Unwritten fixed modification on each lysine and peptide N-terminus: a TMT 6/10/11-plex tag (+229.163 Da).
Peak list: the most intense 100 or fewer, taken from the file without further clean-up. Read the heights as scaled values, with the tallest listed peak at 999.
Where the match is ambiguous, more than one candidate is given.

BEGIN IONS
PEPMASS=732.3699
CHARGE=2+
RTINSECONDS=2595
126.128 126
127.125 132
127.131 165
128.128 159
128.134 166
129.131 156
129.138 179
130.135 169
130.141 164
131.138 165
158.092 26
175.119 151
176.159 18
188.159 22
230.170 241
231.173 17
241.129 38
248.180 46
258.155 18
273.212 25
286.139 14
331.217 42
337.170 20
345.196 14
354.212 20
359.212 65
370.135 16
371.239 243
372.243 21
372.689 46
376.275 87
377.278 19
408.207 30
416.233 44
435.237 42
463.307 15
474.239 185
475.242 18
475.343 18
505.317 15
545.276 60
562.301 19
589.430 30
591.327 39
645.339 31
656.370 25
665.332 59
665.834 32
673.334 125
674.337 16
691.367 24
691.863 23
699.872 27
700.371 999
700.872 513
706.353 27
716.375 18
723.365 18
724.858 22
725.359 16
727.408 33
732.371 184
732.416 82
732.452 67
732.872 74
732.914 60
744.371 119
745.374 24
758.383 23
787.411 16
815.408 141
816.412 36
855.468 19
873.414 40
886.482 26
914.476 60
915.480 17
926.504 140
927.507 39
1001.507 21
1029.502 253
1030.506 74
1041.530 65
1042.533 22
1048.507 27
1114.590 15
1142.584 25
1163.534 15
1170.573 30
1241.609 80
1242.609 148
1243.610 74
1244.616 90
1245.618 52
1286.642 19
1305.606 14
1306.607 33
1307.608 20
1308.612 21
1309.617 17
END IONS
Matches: {"EDAQAAVDLM[+15.9949]R": "almost certain, 99%"}
Mods: oxidation on M10
Elemental formula: C57[13C]4H103N16[15N]O22S
Error: -2.5 ppm
Explained intensity: 77%
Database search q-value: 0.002
Measured neutral mass: 1462.725 Da
Residues the ladder does not order: none
Marked peaks: precursor-CH4SO^2+ 700.371, precursor-CH4SO^2+ 13C 700.872, b8 1029.502, y3-CH4SO 371.239, cleaved tag 230.170, b2 474.239, precursor^2+ 732.371, reporter 129.138, reporter 130.135, reporter 128.134, reporter 127.131, reporter 131.138, reporter 130.141, reporter 128.128, reporter 129.131, y1 175.119, b6 815.408, y9-CH4SO 926.504, reporter 127.125, reporter 126.128, b4 673.334, b5 744.371, precursor^2+ 13C 732.872, b8 13C 1030.506, b1 359.212, y10-CH4SO 1041.530, b7 914.476, b3 545.276, a1 331.217, y3 435.237, y9-CH4SO 13C 927.507, b6 13C 816.412, y7-CH4SO 727.408, a4 645.339, a7 886.482, y1-NH3 158.092, y6-CH4SO 656.370, b9 1142.584, b5 13C 745.374, y10-CH4SO 13C 1042.533, a8 1001.507, y3-CH4SO 13C 372.243, y8-CH4SO 855.468, b2 13C 475.242, a5 716.375, precursor-H2O^2+ 723.365, y2-CH4SO 258.155, b7 13C 915.480, cleaved tag 13C 231.173, a6 787.411, b4 13C 674.337, a9 1114.590, AVD internal 286.139

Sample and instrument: This sample is of Drosophila melanogaster origin. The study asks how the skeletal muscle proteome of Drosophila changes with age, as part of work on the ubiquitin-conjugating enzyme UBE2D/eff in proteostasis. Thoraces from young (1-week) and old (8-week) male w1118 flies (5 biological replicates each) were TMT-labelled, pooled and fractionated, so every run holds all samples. Recorded for this sample: run type: fraction series; strain: w1118; material: thorax (skeletal muscle), male; mixed conditions: age 1 week and 8 weeks; fraction: 1. For digestion, trypsin was used. Spectra were recorded on Orbitrap Fusion using HCD fragmentation.